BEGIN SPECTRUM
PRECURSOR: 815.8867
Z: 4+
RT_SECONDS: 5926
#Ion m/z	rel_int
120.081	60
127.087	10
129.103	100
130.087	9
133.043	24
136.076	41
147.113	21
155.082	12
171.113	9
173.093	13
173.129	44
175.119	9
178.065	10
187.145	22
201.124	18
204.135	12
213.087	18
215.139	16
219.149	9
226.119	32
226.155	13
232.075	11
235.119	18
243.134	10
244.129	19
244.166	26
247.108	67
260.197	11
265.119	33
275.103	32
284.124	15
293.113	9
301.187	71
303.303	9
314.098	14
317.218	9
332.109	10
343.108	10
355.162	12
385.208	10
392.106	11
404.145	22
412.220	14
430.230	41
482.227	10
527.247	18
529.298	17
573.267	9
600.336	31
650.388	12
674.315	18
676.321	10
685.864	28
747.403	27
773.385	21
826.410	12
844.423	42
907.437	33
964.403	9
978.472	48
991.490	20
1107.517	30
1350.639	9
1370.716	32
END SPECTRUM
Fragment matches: y1 +K = 147.113, y2 +G = 204.135, y3 +L = 317.218, y13 = 1370.716, y13^2 = 685.864, y1-H2O = 129.103, y1-NH3 = 130.087, imm(C(cam)) = 133.043
Suggested sequence: ASNSPEQSSC[+57.0215]LEGLDSEVPGPTEDLKTDLGK - 60%; alternatively another sequence or form - 40%

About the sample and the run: organism=Mus musculus. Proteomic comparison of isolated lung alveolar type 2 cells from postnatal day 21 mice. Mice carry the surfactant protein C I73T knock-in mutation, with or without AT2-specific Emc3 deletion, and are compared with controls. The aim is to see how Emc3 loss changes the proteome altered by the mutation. Recorded for this sample: strain: C57BL/6J; material: isolated lung alveolar type 2 cells; genotype: Sftpc I73T knock-in (I73T/CreERT). Cleavage enzyme: trypsin. Instrument used: Q Exactive HF. Fragmentation used: HCD.